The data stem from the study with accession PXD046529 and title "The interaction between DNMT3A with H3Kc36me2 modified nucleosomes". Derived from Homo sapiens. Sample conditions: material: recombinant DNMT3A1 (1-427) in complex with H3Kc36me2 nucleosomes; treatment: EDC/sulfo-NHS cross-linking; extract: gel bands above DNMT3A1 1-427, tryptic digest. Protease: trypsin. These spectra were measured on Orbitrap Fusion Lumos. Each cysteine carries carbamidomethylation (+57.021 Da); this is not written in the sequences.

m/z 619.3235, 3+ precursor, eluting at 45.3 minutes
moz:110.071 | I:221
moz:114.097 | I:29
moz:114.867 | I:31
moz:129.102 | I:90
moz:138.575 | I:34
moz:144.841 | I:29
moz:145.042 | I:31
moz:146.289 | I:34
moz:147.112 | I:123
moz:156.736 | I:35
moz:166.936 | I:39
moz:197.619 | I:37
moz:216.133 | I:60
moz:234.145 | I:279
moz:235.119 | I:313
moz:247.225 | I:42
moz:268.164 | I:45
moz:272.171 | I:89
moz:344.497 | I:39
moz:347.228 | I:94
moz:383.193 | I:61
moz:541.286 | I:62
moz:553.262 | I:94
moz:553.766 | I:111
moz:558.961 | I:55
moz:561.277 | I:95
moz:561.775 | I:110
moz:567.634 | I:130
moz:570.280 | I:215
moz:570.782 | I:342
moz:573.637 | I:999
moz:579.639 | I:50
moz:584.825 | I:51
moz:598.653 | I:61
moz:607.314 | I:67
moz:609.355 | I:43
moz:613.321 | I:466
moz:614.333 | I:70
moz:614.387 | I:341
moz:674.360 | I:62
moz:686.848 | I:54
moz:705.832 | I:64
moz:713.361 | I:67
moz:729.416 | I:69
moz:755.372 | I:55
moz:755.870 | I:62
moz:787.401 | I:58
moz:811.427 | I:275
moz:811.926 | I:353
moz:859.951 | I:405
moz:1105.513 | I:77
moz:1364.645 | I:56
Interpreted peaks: y1 147.112, y2 234.145, y3 347.228, y6 614.387, y7 729.416, y12++ 614.333, y14++ 713.361, y16++ 811.427, y16+++ 541.286, y17++ 859.951, y17+++ 573.637, b2 235.119, b14++ 705.832, b15++ 755.372, b16++ 811.926, y1-H2O 129.102, y2-H2O 216.133, precursor-H2O+++ 613.321, PAV internal 268.164, DPAV internal 383.193, immonium H 110.071, b15++ isotope 755.870
Best match: HPPVE[Dehydrated]SGDTPKDPAVISK [uncertain, 45%] / HPPVES[Dehydrated]GDTPKDPAVISK [outside chance, 35%]
Precursor neutral mass: 1854.949 Da